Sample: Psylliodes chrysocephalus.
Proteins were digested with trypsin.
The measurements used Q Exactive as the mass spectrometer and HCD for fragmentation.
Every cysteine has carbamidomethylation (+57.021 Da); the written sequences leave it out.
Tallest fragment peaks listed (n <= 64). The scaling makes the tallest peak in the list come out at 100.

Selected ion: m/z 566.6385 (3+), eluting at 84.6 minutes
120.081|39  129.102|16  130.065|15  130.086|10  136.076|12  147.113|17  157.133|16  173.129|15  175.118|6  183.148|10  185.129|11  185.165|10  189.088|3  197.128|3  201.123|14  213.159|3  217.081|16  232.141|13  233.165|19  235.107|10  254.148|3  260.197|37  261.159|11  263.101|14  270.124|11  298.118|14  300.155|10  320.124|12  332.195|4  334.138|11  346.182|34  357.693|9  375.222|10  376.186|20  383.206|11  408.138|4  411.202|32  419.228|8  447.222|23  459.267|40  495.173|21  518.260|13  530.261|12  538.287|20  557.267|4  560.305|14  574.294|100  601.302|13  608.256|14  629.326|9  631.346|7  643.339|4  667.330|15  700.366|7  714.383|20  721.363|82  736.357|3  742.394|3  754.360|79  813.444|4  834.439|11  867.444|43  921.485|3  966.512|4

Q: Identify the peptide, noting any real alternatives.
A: IADFLATVLSEYDIK
Assignment confidence: 0.99

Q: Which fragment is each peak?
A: y6 754.36, y7 867.44, F immonium 120.08, y2 260.20, b4 447.22, internal SEYD 495.17, y4 538.29, internal DFL 376.19, b7-H2O 714.38, y1 147.11, y1-H2O 129.10, a2 157.13, y5 667.33, b5 560.31, Y immonium 136.08, b2 185.13, internal ADF 334.14, b3 300.16, y1-NH3 130.09, y3 375.22, a4 419.23, b6 631.35, y8 966.51, internal FLA 332.20, b8-H2O 813.44, internal EYD 408.14, y6-H2O 736.36

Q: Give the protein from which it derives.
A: RNA helicase (PSYICH_LOCUS15060, A0A9P0D6S9), residues 517 to 531.

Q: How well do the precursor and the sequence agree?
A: Taking 566.6381 as the calculated m/z, the error equals +0.8 ppm.

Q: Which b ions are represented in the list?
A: b2, b3, b4, b5 and b6.

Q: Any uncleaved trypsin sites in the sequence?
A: There are none.